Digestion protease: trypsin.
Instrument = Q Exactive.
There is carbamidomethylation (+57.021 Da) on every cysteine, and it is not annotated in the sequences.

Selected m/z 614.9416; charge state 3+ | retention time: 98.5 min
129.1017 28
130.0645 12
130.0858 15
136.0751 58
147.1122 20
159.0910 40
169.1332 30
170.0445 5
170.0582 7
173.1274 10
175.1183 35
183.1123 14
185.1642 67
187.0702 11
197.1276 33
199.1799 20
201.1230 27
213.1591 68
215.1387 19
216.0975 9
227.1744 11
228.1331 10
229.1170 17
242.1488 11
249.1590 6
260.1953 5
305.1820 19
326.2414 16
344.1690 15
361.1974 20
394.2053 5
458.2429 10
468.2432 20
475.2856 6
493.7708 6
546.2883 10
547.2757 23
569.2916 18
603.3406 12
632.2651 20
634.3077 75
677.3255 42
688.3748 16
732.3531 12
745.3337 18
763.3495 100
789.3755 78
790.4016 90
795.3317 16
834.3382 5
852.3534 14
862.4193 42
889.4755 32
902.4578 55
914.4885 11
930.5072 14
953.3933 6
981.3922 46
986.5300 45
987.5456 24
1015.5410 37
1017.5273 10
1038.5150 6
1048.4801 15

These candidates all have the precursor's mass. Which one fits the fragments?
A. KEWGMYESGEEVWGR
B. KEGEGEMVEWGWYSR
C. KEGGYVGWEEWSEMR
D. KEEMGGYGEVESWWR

Choice D, KEEMGGYGEVESWWR.

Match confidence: 99%
Interpreted peaks:
763.3495	y5
634.3077	y4
136.0751	immonium Y
981.3922	b9
862.4193	y6
159.0910	immonium W
175.1183	y1
547.2757	y3
361.1974	y2
632.2651	b6
745.3337	y5-18
795.3317	b7
1048.4801	y8
344.1690	y2-17
852.3534	b8
953.3933	a9
834.3382	b8-18